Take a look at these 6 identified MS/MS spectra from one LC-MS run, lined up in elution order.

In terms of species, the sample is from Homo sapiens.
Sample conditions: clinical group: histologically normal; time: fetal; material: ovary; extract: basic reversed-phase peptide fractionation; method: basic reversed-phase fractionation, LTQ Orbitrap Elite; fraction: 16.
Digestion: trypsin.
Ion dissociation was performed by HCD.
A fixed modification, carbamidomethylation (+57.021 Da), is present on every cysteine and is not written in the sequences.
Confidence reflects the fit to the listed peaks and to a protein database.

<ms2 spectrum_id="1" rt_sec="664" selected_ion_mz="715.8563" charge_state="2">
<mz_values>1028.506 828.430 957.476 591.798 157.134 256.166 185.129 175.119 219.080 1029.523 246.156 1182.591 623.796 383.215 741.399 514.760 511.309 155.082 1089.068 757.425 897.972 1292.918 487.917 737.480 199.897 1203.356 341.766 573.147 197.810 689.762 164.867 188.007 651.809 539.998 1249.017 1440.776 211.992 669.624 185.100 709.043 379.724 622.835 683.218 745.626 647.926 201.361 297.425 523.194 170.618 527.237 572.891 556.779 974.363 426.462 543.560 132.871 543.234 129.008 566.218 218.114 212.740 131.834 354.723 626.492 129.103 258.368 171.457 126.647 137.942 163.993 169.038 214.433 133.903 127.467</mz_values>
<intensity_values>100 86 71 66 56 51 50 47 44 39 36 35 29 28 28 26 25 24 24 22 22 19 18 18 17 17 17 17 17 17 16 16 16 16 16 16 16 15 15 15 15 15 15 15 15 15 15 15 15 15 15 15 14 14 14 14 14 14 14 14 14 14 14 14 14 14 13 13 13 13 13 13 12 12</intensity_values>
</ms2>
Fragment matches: {"y1 +R": 175.12, "y2 +A": 246.16, "y3 +H": 383.22, "y4 +K": 511.31, "y6 +TE": 741.40, "y7 +S": 828.43, "y8 +E": 957.48, "y9 +A": 1028.51, "y9^2": 514.76, "y11^2 +AM[Oxidation]": 623.80, "b2 +AL": 185.13, "b3 +A": 256.17, "y11-CH4SO": 1182.59, "y11-CH4SO^2": 591.80, "a2": 157.13}
Candidates:
1. ALAM[Oxidation]AESTEKHAR, probability 99%
Modified residues: oxidation on M4 | Bonds covered: 10 of 12 | Species: Homo sapiens | Residues whose order the peaks leave open: A1-L2, T8-E9

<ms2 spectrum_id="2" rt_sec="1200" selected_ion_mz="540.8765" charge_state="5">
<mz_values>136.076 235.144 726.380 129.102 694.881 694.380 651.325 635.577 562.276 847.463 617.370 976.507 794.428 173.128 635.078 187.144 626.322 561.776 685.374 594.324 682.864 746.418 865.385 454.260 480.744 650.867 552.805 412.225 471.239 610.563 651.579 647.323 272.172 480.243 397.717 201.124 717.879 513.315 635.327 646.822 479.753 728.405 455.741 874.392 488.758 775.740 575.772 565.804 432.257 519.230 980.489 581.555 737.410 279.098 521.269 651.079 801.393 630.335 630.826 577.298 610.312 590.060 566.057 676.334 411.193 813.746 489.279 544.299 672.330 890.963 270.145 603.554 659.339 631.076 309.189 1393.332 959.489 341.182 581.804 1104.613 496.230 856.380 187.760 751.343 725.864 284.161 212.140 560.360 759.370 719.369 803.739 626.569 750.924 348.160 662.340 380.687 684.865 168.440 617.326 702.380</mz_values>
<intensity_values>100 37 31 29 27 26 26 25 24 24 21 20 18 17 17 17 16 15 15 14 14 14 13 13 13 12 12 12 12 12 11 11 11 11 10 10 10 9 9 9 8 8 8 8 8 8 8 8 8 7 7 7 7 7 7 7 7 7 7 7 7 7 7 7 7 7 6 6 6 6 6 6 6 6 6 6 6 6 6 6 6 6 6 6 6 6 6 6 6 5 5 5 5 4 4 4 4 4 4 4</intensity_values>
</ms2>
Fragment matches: {"y3 +REK": 432.26, "y5 +GK": 617.37, "y5^2": 309.19, "y6 +E": 746.42, "y7 +T": 847.46, "y8 +E": 976.51, "y8^2": 488.76, "y9 +K": 1104.61, "y9^2": 552.81, "y10^2 +M[Oxidation]": 626.32, "y11^2 +L": 682.86, "y12^2 +S": 726.38, "y15^2 +ESI": 890.96, "y1-H2O": 129.10, "y6-H2O": 728.41, "y8-NH3": 959.49, "y8-H2O^2": 479.75, "y8-NH3^2": 480.24, "y10-CH4SO^2": 594.32, "y11-CH4SO^2": 650.87, "y12-CH4SO^2": 694.38, "a2": 235.14, "internal SLM[Oxidation]": 348.16, "Imm-Y": 136.08, "y8-NH3^2 iso1": 480.74, "y12-CH4SO^2 iso1": 694.88}
Candidates:
1. VYDERKEESISLM[Oxidation]KETEGKREK, probability 99%
Modified residues: oxidation on M13 | Bonds covered: 10 of 21 | Species: Homo sapiens | Residues whose order the peaks leave open: V1-E7, E8-I10, G18-K19, R20-K22

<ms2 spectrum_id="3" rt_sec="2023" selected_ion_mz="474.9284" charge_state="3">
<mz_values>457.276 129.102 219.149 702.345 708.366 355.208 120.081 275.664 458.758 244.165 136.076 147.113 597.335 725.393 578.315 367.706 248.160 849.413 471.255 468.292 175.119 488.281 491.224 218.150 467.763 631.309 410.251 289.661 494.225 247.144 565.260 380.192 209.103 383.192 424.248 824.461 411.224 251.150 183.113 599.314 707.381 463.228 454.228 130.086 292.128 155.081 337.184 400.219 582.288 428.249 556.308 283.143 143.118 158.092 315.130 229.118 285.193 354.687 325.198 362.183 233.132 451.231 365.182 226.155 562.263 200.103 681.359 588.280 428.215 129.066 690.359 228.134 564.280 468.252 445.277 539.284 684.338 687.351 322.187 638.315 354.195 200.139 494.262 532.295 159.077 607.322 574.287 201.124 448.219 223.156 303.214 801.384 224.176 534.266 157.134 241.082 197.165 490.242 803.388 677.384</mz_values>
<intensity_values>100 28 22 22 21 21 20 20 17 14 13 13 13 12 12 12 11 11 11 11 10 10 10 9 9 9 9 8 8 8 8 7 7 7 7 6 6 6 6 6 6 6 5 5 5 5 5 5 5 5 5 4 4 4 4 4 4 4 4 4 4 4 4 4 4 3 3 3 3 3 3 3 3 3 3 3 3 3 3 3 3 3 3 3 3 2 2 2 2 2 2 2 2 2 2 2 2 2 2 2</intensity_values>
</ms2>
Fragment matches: {"y1 +K": 147.11, "y2 +A": 218.15, "y3 +H": 355.21, "y4 +L": 468.29, "y5 +E": 597.34, "y6 +Q": 725.39, "y7 +V": 824.46, "b2 +[Carbamyl]-KL": 285.19, "b3 +D": 400.22, "b4 +A": 471.26, "b5 +Q": 599.31, "y1-H2O": 129.10, "y1-NH3": 130.09, "y2-H2O": 200.14, "y2-NH3": 201.12, "y6-H2O": 707.38, "y6-NH3": 708.37, "y6-H2O^2": 354.20, "y6-NH3^2": 354.69, "y8-H2O^2": 467.76, "y8-NH3^2": 468.25, "b3-NH3": 383.19, "b4-NH3": 454.23, "b5-NH3": 582.29, "b6-NH3": 681.36, "internal DAQ": 315.13, "internal LHA": 322.19, "internal ELH-H2O": 362.18, "internal ELH": 380.19, "internal LDAQ": 428.22, "internal ELHA": 451.23}
Candidates:
1. [Carbamyl]-KLDAQVQELHAK, probability 99%
Modified residues: carbamylation on the N-terminus | Bonds covered: 10 of 11 | Species: Homo sapiens | Residues whose order the peaks leave open: K1-L2

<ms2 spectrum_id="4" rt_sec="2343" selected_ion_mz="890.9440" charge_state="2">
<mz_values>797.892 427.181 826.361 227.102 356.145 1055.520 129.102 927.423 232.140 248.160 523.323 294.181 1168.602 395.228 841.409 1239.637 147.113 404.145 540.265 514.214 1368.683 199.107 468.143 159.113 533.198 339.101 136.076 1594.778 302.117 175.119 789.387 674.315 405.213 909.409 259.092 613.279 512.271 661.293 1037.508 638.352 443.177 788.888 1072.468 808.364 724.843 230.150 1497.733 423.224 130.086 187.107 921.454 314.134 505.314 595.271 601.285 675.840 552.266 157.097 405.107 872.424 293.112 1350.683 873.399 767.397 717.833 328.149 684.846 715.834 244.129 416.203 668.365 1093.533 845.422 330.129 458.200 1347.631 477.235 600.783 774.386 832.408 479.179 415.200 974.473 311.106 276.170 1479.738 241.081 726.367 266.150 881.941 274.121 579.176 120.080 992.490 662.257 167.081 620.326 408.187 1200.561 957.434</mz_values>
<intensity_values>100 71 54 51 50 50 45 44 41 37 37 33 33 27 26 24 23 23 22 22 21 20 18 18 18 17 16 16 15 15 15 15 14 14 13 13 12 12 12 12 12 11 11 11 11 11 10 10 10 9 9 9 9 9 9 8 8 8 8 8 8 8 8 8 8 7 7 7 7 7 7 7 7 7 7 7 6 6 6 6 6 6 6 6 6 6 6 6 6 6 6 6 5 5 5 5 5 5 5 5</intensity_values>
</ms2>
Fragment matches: {"y1 +K": 147.11, "y2 +T": 248.16, "y3 +F": 395.23, "y4 +K": 523.32, "y5 +D": 638.35, "y6 +E": 767.40, "y7 +C": 927.42, "y8 +K": 1055.52, "y9 +I": 1168.60, "y10 +A": 1239.64, "y10^2": 620.33, "y11 +E": 1368.68, "y11^2": 684.85, "y12 +E": 1497.73, "y13 +P": 1594.78, "y13^2": 797.89, "y14^2 +S": 841.41, "b2 +VS": 187.11, "b6": 613.28, "b7 +I": 726.37, "y1-H2O": 129.10, "y1-NH3": 130.09, "y2-H2O": 230.15, "y4-H2O": 505.31, "y7-H2O": 909.41, "y8-H2O": 1037.51, "y11-H2O": 1350.68, "y11-H2O^2": 675.84, "y13-H2O^2": 788.89, "y13-NH3^2": 789.39, "y14-H2O^2": 832.41, "b3-H2O": 266.15, "b6-H2O": 595.27, "a2": 159.11, "parent-H2O^2": 881.94, "internal PE-CO": 199.11, "internal PE": 227.10, "internal EE-H2O": 241.08, "internal DK": 244.13, "internal EE": 259.09, "internal KF": 276.17, "internal SPE": 314.13, "internal EEA": 330.13, "internal PEE": 356.15, "internal CED": 405.11, "internal PEEA": 427.18, "internal SPEE": 443.18, "internal KCED": 533.20, "internal PEEAI": 540.27, "internal PEEAIK": 668.37, "Imm-F": 120.08}
Candidates:
1. VSPEEAIKCEDKFTK, probability 99%
Modified residues: only the fixed ones | Bonds covered: 14 of 14 | Species: Homo sapiens | Residues whose order the peaks leave open: none

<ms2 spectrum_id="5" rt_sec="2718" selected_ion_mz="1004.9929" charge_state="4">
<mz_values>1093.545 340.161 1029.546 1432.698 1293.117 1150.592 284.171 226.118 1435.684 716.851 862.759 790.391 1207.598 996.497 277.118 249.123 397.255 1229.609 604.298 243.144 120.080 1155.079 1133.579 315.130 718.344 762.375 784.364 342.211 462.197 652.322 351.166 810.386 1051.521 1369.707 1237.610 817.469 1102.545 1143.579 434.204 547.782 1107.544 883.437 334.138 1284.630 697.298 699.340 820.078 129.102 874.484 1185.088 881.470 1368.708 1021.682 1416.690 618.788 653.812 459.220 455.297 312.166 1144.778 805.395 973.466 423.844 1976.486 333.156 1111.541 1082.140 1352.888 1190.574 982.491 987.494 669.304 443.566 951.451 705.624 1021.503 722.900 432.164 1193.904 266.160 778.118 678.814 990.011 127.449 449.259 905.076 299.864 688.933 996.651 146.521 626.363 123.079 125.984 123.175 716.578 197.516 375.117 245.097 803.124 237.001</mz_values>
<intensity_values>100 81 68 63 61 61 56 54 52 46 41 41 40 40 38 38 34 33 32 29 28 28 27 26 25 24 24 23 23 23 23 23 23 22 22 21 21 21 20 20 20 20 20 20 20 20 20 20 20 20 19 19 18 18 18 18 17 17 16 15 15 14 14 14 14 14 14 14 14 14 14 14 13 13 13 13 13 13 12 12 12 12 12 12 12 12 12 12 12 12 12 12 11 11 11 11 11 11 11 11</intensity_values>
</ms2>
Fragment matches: {"y2 +HK": 284.17, "y3 +I": 397.26, "y7": 881.47, "y8 +D": 996.50, "y9 +P": 1093.55, "y10 +N": 1207.60, "y10^2": 604.30, "y12 +PQ": 1432.70, "y12^2": 716.85, "b2 +FE": 277.12, "b3 +G": 334.14, "b4 +Q": 462.20, "b9": 1051.52, "b10 +V": 1150.59, "b20^2": 1107.54, "b21^3 +A": 762.38, "b24^2 +TAQ": 1293.12, "y1-H2O": 129.10, "y2-H2O": 266.16, "y7-CH4SO": 817.47, "y9-CH4SO": 1029.55, "y10-NH3": 1190.57, "y12-CH4SO": 1368.71, "b24-NH3^2": 1284.63, "a2": 249.12, "a4": 434.20, "internal EGQ": 315.13, "internal GQF": 333.16, "internal PQN": 340.16, "internal NKV": 342.21, "internal INKV": 455.30, "internal PGNFHV": 652.32, "internal PDM[Oxidation]THV": 697.30, "Imm-F": 120.08, "y12-CH4SO iso1": 1369.71}
Candidates:
1. FEGQFSINKVPGNFHVSTHSATAQPQNPDM[Oxidation]THVIHK, probability 90%
Modified residues: oxidation on M30 | Bonds covered: 14 of 35 | Species: Homo sapiens | Residues whose order the peaks leave open: F1-E2, F5-K9, P11-S20, T22-Q24, P25-Q26, M30-V33, H35-K36

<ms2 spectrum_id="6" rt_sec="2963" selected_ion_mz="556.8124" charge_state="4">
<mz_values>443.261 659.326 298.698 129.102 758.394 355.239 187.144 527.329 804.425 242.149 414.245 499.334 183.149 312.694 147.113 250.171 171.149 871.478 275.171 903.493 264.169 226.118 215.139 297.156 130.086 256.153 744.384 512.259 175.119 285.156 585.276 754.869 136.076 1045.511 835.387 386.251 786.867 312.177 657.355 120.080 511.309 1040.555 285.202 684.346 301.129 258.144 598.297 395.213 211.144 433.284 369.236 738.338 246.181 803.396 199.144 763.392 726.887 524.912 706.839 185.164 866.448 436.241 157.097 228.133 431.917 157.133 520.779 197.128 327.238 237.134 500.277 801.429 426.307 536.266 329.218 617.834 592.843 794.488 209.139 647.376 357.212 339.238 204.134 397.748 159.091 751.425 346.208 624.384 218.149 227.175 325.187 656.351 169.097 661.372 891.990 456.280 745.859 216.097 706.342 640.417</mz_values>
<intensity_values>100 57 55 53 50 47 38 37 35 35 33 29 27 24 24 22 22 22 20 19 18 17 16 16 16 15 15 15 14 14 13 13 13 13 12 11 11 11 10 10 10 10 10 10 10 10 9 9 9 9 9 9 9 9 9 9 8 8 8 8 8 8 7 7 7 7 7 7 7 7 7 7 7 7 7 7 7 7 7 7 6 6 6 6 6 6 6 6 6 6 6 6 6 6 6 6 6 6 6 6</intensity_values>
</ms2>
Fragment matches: {"y1 +K": 147.11, "y2 +A": 218.15, "y3 +G": 275.17, "y4 +A": 346.21, "y5 +P": 443.26, "y7 +VD": 657.36, "y8 +F": 804.43, "y9 +V": 903.49, "y10 +H": 1040.56, "y10^2": 520.78, "y14^2": 744.38, "b2 +RK": 285.20, "b3 +E": 414.25, "b4 +L": 527.33, "b4^2": 264.17, "b5 +P": 624.38, "b5^2": 312.69, "b6^2 +L": 369.24, "b7 +G": 794.49, "b7^2": 397.75, "b9^2 +VQ": 511.31, "b10^2 +Y": 592.84, "b11^2 +H": 661.37, "y1-H2O": 129.10, "y1-NH3": 130.09, "y3-NH3": 258.14, "a3": 386.25, "a4": 499.33, "internal PAG": 226.12, "internal GVQ": 285.16, "internal PAGA": 297.16, "Imm-F": 120.08, "Imm-Y": 136.08}
Candidates:
1. RKELPLGVQYHVFVDPAGAK, probability 99%
Modified residues: none | Bonds covered: 16 of 19 | Species: Homo sapiens | Residues whose order the peaks leave open: R1-K2, V8-Q9, V14-D15